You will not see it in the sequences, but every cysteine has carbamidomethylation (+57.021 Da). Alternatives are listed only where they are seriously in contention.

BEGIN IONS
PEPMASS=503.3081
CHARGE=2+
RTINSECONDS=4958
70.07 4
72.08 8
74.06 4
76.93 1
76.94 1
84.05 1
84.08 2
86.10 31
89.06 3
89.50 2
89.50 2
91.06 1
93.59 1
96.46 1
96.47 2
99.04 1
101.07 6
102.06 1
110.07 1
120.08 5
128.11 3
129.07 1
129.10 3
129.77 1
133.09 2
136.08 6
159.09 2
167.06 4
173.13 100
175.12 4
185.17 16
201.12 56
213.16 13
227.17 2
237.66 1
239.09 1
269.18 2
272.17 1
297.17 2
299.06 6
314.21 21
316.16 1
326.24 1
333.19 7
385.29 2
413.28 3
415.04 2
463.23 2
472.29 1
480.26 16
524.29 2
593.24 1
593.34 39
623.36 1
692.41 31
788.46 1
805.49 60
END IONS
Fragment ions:
y1: 175.12
y3: 333.19
y4: 480.26
y5: 593.34
y5++: 297.17
y6: 692.41
y7: 805.49
b2: 201.12
b3: 314.21
b4: 413.28
y3-NH3: 316.16
y4-NH3: 463.23
y7-NH3: 788.46
a1: 74.06
a2: 173.13
VL-CO internal: 185.17
VL internal: 213.16
LVL internal: 326.24
imm V: 72.08
imm L/I: 86.10
imm F: 120.08
Match: TVLVLFGTR, probability 99%
Share of listed intensity explained: 85%
Bond coverage: 6 of 8
Observed mass: 1004.602 Da
Order not shown by the fragments: T1-V2, G7-T8

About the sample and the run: Organisms in this study: Caenorhabditis briggsae and Pristionchus pacificus. Conditions of this sample: material: whole animals (gravid adults); genotype: wild type; treatment: IgG control (rabbit IgG); time: adult; extract: immunoprecipitation. Proteolysis was carried out with trypsin. Fragmentation was carried out by HCD, with Q Exactive Plus as the instrument.